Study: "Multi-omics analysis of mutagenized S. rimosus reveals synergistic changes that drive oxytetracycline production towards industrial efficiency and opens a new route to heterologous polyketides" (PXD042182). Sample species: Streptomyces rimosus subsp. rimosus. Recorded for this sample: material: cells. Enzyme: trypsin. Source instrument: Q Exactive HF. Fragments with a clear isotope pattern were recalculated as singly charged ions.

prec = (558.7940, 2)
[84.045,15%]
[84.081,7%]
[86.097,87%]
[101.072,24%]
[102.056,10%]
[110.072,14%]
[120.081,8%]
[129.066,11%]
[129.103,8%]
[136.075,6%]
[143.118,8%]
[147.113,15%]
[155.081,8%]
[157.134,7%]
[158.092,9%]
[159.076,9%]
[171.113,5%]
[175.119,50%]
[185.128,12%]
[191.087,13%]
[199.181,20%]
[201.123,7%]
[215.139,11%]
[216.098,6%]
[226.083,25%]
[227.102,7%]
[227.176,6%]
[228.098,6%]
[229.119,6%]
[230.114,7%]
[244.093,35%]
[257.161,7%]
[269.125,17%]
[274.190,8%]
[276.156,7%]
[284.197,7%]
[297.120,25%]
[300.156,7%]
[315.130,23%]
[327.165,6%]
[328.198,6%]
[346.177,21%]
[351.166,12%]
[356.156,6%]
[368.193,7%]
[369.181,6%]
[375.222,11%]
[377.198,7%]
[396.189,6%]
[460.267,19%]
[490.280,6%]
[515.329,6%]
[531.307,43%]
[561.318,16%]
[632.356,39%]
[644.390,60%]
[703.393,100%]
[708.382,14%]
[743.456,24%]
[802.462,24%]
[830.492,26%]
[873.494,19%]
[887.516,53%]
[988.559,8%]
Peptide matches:
1) ENAVAAALAMR [99%]
Mods: none; Calculated monoisotopic mass: 1115.5757 Da; Matched intensity: 48%; Cleavages seen: 8 of 10; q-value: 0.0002; Protein match: Adenylosuccinate lyase (purB, A0ABY3ZEC3); Species: Streptomyces rimosus; Stretches of unproven order: E1-N2, A9-M10
Peaks accounted for: 703.393 = y(7) | 86.097 = L/I immonium | 175.119 = y(1) | 632.356 = y(6) | 244.093 = b(2) | 226.083 = b(2)-H2O | 297.120 = b(3)-H2O | 802.462 = y(8) | 315.130 = b(3) | 873.494 = y(9) | 561.318 = y(5) | 84.045 = E-H2O immonium | 185.128 = internal AL | 102.056 = a(1) | 158.092 = y(1)-NH3 | 143.118 = internal AV-CO | 377.198 = y(3) | 157.134 = internal AL-CO | 216.098 = a(2) | 490.280 = y(4) | 396.189 = b(4)-H2O | 171.113 = internal AV